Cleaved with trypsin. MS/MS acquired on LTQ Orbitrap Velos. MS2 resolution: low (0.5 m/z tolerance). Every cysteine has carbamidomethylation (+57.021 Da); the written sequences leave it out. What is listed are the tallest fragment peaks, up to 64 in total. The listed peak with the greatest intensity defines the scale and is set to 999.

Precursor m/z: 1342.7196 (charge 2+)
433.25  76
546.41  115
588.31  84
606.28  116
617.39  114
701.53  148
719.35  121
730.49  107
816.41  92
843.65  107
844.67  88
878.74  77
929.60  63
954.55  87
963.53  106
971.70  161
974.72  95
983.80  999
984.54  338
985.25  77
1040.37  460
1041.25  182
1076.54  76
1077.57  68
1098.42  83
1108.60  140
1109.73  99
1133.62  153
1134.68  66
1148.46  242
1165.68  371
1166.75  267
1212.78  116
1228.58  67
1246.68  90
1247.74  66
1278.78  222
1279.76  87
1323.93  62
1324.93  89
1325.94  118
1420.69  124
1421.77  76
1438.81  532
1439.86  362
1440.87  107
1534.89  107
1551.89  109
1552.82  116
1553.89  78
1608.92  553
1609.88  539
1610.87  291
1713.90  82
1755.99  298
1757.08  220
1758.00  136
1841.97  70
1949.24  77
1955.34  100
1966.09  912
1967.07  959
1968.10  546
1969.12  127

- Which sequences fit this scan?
  FLETDIPLFGICLGHQLLALASGAK (firm, 99%)

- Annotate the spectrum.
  [(433.25, "y5+"), (546.41, "y6+"), (588.31, "b5-H2O+"), (606.28, "b5+"), (617.39, "y7+"), (719.35, "b6+"), (730.49, "y8+"), (816.41, "b7+"), (843.65, "y9+"), (878.74, "y17++"), (929.60, "b8+"), (954.55, "y10-NH3+"), (971.70, "y10+"), (974.72, "y19-H2O++"), (983.80, "y19++"), (1040.37, "y20++"), (1076.54, "b9+"), (1108.60, "y11+"), (1109.73, "y11+ 13C"), (1133.62, "b10+"), (1134.68, "b10+ 13C"), (1148.46, "y22++"), (1165.68, "y12+"), (1166.75, "y12+ 13C"), (1212.78, "y23++"), (1228.58, "b11-H2O+"), (1246.68, "b11+"), (1247.74, "b11+ 13C"), (1278.78, "y13+"), (1279.76, "y13+ 13C"), (1438.81, "y14+"), (1439.86, "y14+ 13C"), (1534.89, "y15-NH3+"), (1551.89, "y15+"), (1552.82, "y15+ 13C"), (1608.92, "y16+"), (1609.88, "y16+ 13C"), (1713.90, "b15+"), (1755.99, "y17+"), (1757.08, "y17+ 13C"), (1841.97, "b16+"), (1949.24, "y19-NH3+"), (1966.09, "y19+"), (1967.07, "y19+ 13C")]

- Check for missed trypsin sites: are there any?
  No.

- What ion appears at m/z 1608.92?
  The ion y16+ accounts for m/z 1608.92: the last 16 residues (GICLGHQLLALASGAK), charge 1+.

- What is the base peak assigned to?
  m/z 983.80, ion y19++, the last 19 residues (PLFGICLGHQLLALASGAK), charge 2+.

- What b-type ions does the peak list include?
  b5, b6, b7, b8, b9, b10, b11, b15 and b16.